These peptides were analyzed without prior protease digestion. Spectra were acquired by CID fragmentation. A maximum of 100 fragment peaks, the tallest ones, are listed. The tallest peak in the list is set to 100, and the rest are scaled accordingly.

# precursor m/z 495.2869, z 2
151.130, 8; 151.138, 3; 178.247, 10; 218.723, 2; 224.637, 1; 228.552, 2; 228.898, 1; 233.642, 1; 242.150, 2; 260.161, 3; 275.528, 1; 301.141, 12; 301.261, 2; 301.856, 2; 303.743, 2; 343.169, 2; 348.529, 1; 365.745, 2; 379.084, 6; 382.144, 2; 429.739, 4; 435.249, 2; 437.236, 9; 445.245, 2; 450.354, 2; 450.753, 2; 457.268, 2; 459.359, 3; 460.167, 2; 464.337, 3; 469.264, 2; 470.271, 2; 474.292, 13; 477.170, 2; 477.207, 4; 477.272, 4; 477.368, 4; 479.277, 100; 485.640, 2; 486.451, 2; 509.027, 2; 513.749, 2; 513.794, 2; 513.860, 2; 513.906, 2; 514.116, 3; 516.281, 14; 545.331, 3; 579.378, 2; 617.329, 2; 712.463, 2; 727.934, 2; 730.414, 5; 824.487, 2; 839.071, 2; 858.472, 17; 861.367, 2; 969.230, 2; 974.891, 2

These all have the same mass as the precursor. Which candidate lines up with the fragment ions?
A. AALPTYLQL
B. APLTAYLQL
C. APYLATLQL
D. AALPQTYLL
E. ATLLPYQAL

Selected: C, APYLATLQL. Totals of matched b and y ions: 4 for A, 4 for B, 8 for C, 1 for D and 1 for E.

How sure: 99%
Fragment matches:
ion	m/z
b8	858.472
b5	516.281
y4	474.292
b7	730.414
y5	545.331
y2	260.161
y4-NH3	457.268
b4	445.245
b6	617.329
y2-H2O	242.150